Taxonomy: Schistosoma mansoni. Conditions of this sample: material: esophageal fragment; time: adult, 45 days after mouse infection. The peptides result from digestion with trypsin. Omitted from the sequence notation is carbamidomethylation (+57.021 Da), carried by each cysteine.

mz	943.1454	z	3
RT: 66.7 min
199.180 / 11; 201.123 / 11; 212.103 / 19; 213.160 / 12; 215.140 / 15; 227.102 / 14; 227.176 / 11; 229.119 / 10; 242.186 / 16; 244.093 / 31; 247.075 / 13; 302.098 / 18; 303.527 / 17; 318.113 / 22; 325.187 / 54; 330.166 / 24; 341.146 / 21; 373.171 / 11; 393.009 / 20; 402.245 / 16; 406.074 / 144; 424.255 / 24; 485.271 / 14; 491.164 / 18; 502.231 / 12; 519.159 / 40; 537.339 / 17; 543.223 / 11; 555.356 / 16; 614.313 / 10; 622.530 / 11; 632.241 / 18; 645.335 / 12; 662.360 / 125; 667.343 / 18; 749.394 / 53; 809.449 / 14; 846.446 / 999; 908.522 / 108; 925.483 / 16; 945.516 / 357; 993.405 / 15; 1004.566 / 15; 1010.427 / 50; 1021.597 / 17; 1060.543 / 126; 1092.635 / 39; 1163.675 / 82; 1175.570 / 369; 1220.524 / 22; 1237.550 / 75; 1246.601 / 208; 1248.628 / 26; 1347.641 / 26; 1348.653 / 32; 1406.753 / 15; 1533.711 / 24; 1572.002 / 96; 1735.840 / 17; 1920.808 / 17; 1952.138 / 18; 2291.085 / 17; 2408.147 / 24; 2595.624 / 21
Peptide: LKNEPNLVLAAMDATAN[Deamidated]DVPSPYQVR
Certainty: almost certain, 99%
Monoisotopic mass: 2826.4222 Da
Error: -2.8 ppm
Explained intensity: 78%
Bond coverage: 17 of 25
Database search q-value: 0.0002
Stretches of unproven order: L1-K2, N3-E4, P5-L7, D13-A14, P22-Y23, Q24-R26
Interpreted peaks: y3+ = 402.245 | y5+ = 662.360 | y6+ = 749.394 | y7+ = 846.446 | y8+ = 945.516 | y9+ = 1060.543 | y10+ = 1175.570 | y11+ = 1246.601 | y12+ = 1347.641 | y14+ = 1533.711 | b2+ = 242.186 | b4+ = 485.271 | b7+ = 809.449 | b8+ = 908.522 | b9+ = 1021.597 | b10+ = 1092.635 | b11+ = 1163.675 | y5-NH3+ = 645.335 | y25-H2O++ = 1348.653 | b9-NH3+ = 1004.566 | b23-H2O+ = 2408.147 | int(PN) = 212.103 | int(LV) = 213.160 | int(EP) = 227.102 | int(NE) = 244.093 | int(MD) = 247.075 | int(AN[Deamidated]D) = 302.098 | int(AMD) = 318.113 | int(PNL) = 325.187 | int(NEP) = 341.146 | int(PNLV) = 424.255 | int(PNLVL) = 537.339